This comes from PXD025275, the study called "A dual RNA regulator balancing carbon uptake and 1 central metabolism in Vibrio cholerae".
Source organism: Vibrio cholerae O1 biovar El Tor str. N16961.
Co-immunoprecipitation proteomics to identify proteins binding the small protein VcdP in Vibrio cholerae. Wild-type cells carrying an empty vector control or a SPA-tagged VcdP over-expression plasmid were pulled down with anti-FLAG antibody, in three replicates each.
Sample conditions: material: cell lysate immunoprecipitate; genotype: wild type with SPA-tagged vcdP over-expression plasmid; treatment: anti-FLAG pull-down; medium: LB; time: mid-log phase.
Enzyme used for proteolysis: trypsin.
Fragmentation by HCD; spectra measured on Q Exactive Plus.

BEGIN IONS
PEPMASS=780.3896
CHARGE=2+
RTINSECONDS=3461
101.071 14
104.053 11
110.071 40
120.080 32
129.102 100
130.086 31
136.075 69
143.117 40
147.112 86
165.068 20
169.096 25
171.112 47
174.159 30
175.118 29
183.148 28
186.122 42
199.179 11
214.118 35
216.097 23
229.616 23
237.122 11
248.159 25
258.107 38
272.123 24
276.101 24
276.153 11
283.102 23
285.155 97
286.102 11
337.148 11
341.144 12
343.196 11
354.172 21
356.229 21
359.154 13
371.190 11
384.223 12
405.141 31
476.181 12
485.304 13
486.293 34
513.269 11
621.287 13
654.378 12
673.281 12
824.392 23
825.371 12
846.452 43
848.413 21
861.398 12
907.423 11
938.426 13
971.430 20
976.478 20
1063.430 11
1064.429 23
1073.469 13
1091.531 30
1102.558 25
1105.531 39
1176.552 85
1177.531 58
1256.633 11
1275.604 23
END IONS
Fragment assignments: 147.112: y1, 621.287: y5, 848.413: y7, 976.478: y8, 1176.552: y10, 1275.604: y11, 171.112: b2, 285.155: b3, 384.223: b4, 129.102: y1-H2O, 130.086: y1-NH3, 143.117: a2, 356.229: a4, 101.071: imm Q, 104.053: imm M
Candidates, best first:
  AVNVAEQNLEDVMK | very strong, 99%
Modifications: none | Elemental formula: C65H110N18O24S | Error: -0.9 ppm | Matched intensity: 36% | Bonds covered: 7 of 13 | Protein: L-threonine 3-dehydrogenase (tdh, Q9KL62) | Protein positions: 214-227 | Stretches of unproven order: A1-V2, A5-E6, N8-L9, E10-M13